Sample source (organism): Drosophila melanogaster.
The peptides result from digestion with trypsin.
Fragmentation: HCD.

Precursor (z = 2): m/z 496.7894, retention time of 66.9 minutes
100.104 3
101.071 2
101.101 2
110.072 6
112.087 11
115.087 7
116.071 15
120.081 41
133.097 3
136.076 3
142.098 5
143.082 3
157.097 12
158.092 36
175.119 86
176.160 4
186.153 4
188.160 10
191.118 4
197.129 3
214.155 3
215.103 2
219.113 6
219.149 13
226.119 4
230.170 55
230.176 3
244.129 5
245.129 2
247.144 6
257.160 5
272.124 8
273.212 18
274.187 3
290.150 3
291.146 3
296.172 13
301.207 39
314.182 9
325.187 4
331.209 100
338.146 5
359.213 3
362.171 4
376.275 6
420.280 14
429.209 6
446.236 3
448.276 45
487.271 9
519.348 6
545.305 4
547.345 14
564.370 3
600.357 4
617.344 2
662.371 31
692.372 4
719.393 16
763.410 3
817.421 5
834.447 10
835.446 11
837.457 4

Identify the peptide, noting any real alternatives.
[+229.1629]-AFVDGVR, confident, 99%

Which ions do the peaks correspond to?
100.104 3 ?
101.071 2 ?
101.101 2 ?
110.072 6 ?
112.087 11 immonium R-NH3
115.087 7 ?
116.071 15 ?
120.081 41 immonium F
133.097 3 ?
136.076 3 ?
142.098 5 ?
143.082 3 ?
157.097 12 int. GV
158.092 36 y1-NH3
175.119 86 y1
176.160 4 ?
186.153 4 ?
188.160 10 ?
191.118 4 ?
197.129 3 ?
214.155 3 ?
215.103 2 int. VD
219.113 6 ?
219.149 13 int. FV-CO
226.119 4 ?
230.170 55 whole tag
230.176 3 ?
244.129 5 ?
245.129 2 ?
247.144 6 int. FV
257.160 5 y2-NH3
272.124 8 int. VDG
273.212 18 a1
274.187 3 y2
290.150 3 ?
291.146 3 ?
296.172 13 ?
301.207 39 b1
314.182 9 y3-NH3
325.187 4 ?
331.209 100 y3
338.146 5 ?
359.213 3 ?
362.171 4 int. FVD
376.275 6 ?
420.280 14 a2
429.209 6 y4-NH3
446.236 3 y4
448.276 45 b2
487.271 9 ?
519.348 6 a3
545.305 4 y5
547.345 14 b3
564.370 3 ?
600.357 4 ?
617.344 2 ?
662.371 31 b4
692.372 4 y6
719.393 16 b5
763.410 3 ?
817.421 5 ?
834.447 10 ?
835.446 11 ?
837.457 4 ?